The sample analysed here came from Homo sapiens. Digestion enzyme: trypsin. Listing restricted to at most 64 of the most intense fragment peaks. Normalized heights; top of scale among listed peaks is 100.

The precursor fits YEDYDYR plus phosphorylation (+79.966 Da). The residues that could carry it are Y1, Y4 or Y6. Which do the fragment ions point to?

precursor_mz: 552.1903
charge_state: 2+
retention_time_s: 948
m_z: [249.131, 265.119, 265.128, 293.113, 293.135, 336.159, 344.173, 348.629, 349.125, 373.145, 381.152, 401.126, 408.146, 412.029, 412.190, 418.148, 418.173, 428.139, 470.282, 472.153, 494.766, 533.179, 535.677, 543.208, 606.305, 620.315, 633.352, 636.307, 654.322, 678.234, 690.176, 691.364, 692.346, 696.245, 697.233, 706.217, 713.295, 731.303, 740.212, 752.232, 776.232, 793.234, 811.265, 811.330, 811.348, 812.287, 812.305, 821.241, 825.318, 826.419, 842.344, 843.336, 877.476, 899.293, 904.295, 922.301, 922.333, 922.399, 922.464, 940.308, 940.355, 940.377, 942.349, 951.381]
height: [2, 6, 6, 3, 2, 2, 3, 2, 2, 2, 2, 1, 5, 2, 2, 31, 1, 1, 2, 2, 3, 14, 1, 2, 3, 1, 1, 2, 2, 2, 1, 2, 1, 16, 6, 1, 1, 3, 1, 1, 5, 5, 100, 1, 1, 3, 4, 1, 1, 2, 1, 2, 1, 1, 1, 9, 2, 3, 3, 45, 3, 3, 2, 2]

Y6 fits y2 at 418.148 and y3 at 533.179; the alternative, Y4, fails to. Y6 accounts for y2 at 418.148, y5 at 811.265 and y6 at 940.308, which Y1 cannot do. The modified residue is Y6: YEDYDY[Phospho]R.

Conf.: high
Marked peaks: 265.119: a2 | 293.113: b2 | 348.629: y4++ | 401.126: y2-NH3 | 408.146: b3 | 418.148: y2 | 533.179: y3 | 678.234: y4-H2O | 696.245: y4 | 811.265: y5 | 922.301: y6-H2O | 940.308: y6